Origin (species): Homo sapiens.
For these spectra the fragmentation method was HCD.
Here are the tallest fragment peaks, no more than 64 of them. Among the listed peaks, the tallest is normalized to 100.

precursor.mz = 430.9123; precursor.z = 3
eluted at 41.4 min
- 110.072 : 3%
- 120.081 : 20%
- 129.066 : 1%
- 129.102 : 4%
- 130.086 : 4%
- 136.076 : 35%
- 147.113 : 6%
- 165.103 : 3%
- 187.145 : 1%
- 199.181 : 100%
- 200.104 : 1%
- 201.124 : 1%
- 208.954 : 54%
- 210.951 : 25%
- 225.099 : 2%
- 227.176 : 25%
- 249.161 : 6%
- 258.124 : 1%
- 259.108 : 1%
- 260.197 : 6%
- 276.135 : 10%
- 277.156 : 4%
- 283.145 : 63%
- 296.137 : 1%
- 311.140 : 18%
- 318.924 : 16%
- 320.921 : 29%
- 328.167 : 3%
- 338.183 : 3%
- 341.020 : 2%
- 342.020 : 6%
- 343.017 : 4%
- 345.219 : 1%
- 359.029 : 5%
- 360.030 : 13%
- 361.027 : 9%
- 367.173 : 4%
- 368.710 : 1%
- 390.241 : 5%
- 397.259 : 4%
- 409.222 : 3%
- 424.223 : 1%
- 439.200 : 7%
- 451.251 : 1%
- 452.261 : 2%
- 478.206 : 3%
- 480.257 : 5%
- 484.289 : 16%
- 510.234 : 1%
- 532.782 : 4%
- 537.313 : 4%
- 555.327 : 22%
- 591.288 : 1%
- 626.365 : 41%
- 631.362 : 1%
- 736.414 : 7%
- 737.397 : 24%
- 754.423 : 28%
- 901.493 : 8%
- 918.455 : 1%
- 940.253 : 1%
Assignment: LIYFQAASHLK
Conf.: near certain, 99%
Modifications: none; Formula: C62H95N15O15; Calculated mass: 1289.7132 Da; Precursor mass error: +1.4 ppm; Explained intensity: 71%; Protein: Receptor-type tyrosine-protein phosphatase U (PTPRU, Q92729); Protein positions: 703-713; Taxon: Homo sapiens; Observed mass: 1289.715 Da
Assignments: {"199.18": "a2+", "283.15": "internal YF-CO", "626.37": "y6+", "136.08": "Imm-Y", "754.42": "y7+", "227.18": "b2+", "737.40": "y7-NH3+", "555.33": "y5+", "120.08": "Imm-F", "311.14": "internal YF", "484.29": "y4+", "276.14": "internal FQ", "901.49": "y8+", "439.20": "internal YFQ", "249.16": "internal IY-CO", "147.11": "y1+", "260.20": "y2+", "390.24": "b3+", "397.26": "y3+", "532.78": "y9++", "537.31": "b4+", "129.10": "y1-H2O+", "367.17": "internal AASH", "277.16": "internal IY", "130.09": "y1-NH3+", "409.22": "internal ASHL", "338.18": "internal SHL", "110.07": "Imm-H", "225.10": "internal SH", "424.22": "internal IYF", "296.14": "internal ASH", "451.25": "y8++", "368.71": "y7-H2O++", "510.23": "internal YFQA", "200.10": "internal QA"}